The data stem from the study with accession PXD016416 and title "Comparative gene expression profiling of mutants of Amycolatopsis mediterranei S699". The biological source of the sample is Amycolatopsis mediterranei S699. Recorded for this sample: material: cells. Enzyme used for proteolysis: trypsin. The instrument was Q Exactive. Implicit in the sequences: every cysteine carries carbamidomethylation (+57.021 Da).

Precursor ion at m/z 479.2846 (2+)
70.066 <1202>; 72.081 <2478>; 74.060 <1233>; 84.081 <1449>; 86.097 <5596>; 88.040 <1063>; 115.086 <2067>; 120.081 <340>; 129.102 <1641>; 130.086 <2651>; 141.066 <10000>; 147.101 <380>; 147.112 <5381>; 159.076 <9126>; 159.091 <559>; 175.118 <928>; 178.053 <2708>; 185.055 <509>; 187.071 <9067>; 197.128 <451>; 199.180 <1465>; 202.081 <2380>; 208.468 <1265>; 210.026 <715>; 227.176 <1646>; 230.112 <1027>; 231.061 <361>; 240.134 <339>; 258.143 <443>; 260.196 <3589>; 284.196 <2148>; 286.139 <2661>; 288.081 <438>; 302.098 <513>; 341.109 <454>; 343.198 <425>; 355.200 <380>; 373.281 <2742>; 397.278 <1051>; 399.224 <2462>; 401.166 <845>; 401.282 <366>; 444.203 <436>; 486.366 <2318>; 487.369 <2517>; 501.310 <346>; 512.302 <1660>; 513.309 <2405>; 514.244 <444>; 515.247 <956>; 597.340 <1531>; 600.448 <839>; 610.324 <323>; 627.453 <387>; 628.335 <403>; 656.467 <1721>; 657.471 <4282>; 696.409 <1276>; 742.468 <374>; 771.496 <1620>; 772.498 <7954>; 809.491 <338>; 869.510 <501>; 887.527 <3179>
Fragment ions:
* 84.081 = Imm-K-NH3
* 86.097 = Imm-L/I
* 88.040 = Imm-D
* 129.102 = y1-H2O
* 130.086 = y1-NH3
* 147.112 = y1
* 159.076 = a2
* 187.071 = b2
* 260.196 = y2
* 284.196 = int(GLL)
* 286.139 = int(DGL)
* 288.081 = int(DDG)
* 302.098 = b3
* 341.109 = b4-H2O
* 373.281 = y3
* 397.278 = int(GLLL)
* 399.224 = int(DGLL)
* 401.166 = int(DDGL)
* 486.366 = y4
* 656.467 = y6
* 771.496 = y7
Assignment: ADDGLLLIK [99%]
PTMs: none
Calculated mass: 956.5542 Da
Precursor error: +0.4 ppm
Protein: Large ribosomal subunit protein uL3 (rplC, A0A9R0NRA0)
Taxon: Amycolatopsis mediterranei
Precursor neutral mass: 956.555 Da